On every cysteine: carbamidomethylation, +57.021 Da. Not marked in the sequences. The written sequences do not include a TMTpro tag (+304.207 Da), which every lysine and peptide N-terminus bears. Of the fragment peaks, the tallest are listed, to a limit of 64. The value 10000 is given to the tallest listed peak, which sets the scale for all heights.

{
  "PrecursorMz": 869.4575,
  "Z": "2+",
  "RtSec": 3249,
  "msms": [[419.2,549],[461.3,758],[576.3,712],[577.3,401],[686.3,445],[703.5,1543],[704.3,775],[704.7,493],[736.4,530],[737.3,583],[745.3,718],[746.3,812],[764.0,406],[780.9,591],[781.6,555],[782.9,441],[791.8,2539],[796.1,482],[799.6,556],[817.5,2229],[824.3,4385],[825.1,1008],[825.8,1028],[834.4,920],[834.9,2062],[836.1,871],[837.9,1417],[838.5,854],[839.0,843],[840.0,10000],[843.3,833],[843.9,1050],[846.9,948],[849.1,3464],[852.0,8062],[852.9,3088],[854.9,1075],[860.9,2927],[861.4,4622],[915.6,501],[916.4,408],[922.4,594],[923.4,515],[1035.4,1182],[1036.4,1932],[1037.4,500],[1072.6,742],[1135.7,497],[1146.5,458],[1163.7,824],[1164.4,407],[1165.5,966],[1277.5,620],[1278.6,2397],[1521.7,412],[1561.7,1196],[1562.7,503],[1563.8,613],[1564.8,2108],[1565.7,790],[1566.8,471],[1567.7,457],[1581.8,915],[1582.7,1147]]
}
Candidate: RLEIVSCPSCGR - very likely, 90%
Modified residues: only the fixed ones | Elemental formula: C65[13C]7H125N21[15N]2O22S2 | Precursor error: +1.0 ppm | Bond coverage: 7 of 11 | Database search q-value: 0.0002 | Protein match: 4-hydroxy-3-methylbut-2-en-1-yl diphosphate synthase (flavodoxin) (ispG, A0A291QKR2) | Location: 278-289 | Protein's organism: Streptomyces formicae | Order not shown by the fragments: L2-E3, P8-G11
Fragment ions:
461.3 → b1+
576.3 → y5+
686.3 → b3-NH3+
703.5 → b3+
704.3 → b3+ isotope
736.4 → y6+
799.6 → b4-NH3+
861.4 → prec-NH3++
915.6 → b5+
922.4 → y8+
1035.4 → y9+
1146.5 → y10-H2O+
1277.5 → y11+
1563.8 → b11+

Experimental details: This sample is of Streptomyces formicae origin. Sample details: material: whole-cell biomass; medium: SFM agar; time: 5 days growth. Enzymatic digestion was performed using trypsin. Fragmentation was carried out by CID, with Orbitrap Eclipse as the instrument. The fragment scans are low resolution (about ±0.5 m/z).